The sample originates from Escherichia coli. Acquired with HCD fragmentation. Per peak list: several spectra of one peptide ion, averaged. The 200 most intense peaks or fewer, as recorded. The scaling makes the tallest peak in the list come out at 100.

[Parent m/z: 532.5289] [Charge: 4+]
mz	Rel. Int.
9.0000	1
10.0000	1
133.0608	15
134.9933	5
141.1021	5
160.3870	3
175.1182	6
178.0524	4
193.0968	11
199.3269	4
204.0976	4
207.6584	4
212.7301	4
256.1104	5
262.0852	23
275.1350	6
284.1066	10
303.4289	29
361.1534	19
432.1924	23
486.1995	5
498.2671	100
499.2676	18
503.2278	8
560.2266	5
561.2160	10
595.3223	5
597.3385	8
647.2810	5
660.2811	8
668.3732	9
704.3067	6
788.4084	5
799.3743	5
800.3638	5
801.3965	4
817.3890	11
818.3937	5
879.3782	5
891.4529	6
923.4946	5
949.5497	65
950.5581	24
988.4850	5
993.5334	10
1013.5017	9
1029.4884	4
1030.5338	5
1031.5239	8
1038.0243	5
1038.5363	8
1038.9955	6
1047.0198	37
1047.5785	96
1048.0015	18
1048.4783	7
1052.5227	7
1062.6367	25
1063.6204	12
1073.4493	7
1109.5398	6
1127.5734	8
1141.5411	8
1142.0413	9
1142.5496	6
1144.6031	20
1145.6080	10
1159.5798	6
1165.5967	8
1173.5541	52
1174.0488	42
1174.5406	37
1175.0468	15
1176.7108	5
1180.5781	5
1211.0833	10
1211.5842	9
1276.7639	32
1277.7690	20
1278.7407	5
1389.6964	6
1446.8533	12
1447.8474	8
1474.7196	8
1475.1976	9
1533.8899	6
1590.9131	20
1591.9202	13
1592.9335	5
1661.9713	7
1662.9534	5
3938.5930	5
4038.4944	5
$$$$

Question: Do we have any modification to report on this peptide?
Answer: Yes, list oxidation on M2 and oxidation on M12.

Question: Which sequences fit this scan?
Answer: NM[+15.9949]VAAGSGITLM[+15.9949]PALAVPPER, 99%

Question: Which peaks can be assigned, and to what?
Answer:
- y1, 175.1182
- b2, 262.0852
- b3, 361.1534
- b4, 432.1924
- b5-NH3, 486.1995
- y4, 498.2671
- y4 iso1, 499.2676
- b5, 503.2278
- y5, 597.3385
- b7, 647.2810
- y6, 668.3732
- b8, 704.3067
- b9-H2O, 799.3743
- b9-NH3, 800.3638
- b9, 817.3890
- b9 iso1, 818.3937
- y9, 949.5497
- y9 iso1, 950.5581
- b11-H2O, 1013.5017
- b11, 1031.5239

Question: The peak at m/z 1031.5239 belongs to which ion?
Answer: The peak at m/z 1031.5239 comes from b11, that is, the first 11 residues (NMVAAGSGITL), charge 1+.